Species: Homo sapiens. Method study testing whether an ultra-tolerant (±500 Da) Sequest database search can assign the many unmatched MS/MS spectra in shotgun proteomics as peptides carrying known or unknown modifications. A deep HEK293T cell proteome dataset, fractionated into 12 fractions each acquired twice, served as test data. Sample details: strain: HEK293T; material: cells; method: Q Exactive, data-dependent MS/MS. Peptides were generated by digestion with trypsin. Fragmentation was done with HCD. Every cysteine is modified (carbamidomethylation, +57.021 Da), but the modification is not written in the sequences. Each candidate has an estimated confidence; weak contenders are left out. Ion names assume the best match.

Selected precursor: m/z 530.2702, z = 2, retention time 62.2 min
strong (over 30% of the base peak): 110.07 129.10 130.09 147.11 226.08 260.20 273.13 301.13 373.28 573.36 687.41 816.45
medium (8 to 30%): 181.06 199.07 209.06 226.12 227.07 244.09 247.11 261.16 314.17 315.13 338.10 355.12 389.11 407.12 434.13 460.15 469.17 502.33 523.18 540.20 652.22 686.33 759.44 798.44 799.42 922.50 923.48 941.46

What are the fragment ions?
147.11 is y1+ +K, 260.20 is y2+ +L, 373.28 is y3+ +L, 502.33 is y4+ +E, 573.36 is y5+ +A, 687.41 is y6+ +N, 816.45 is y7+ +E, 244.09 is b2+ +EN, 129.10 is y1-H2O+, 130.09 is y1-NH3+, 798.44 is y7-H2O+, 799.42 is y7-NH3+, 226.08 is b2-H2O+, 227.07 is b2-NH3+, 355.12 is b3-H2O+, 469.17 is b4-H2O+, 540.20 is b5-H2O+, 314.17 is int AEL, 315.13 is int ENA

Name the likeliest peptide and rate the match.
ENENAELLK
Certainty: near certain, 99%